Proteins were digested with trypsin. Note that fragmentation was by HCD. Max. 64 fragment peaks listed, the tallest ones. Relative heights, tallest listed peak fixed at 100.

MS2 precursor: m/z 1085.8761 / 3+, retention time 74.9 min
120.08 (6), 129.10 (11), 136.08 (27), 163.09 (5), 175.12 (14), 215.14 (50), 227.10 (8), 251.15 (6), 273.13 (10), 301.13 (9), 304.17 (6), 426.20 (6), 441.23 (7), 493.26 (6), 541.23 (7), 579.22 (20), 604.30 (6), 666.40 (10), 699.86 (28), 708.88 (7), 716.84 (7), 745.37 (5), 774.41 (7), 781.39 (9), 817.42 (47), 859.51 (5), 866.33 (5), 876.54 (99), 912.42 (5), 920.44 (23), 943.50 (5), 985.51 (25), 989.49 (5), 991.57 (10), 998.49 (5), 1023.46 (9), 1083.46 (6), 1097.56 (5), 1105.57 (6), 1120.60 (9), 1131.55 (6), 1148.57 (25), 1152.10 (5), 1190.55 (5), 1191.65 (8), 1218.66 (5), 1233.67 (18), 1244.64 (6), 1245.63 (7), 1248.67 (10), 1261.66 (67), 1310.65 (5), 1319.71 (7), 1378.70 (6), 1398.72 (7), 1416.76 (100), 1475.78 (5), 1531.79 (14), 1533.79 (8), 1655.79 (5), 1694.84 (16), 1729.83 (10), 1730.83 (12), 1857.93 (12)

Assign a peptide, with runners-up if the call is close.
(+43.01)-FILREDPAYLHYYDPAGAEDPLGAIHLR [confident, 99%]

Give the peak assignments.
175.12 -> y_1 | 666.40 -> y_6 | 876.54 -> y_8 | 991.57 -> y_9 | 1191.65 -> y_11 | 1248.67 -> y_12 | 1319.71 -> y_13 | 1416.76 -> y_14 | 708.88 -> y_14 2+ | 1531.79 -> y_15 | 1694.84 -> y_16 | 1857.93 -> y_17 | 304.17 -> b_2 | 817.42 -> b_6 | 985.51 -> b_8 | 493.26 -> b_8 2+ | 1148.57 -> b_9 | 1261.66 -> b_10 | 1398.72 -> b_11 | 699.86 -> b_11 2+ | 781.39 -> b_12 2+ | 920.44 -> b_14 2+ | 1190.55 -> b_20 2+ | 859.51 -> y_8-NH3 | 1131.55 -> b_9-NH3 | 1244.64 -> b_10-NH3 | 163.09 -> a_1 | 1233.67 -> a_10 | 251.15 -> internal LH | 273.13 -> internal HY-CO | 301.13 -> internal HY | 426.20 -> internal PAGAE | 541.23 -> internal PAGAED | 579.22 -> internal HYYD | 745.37 -> internal PAYLHY | 120.08 -> imm(F) | 136.08 -> imm(Y) | 1245.63 -> b_10-NH3 13C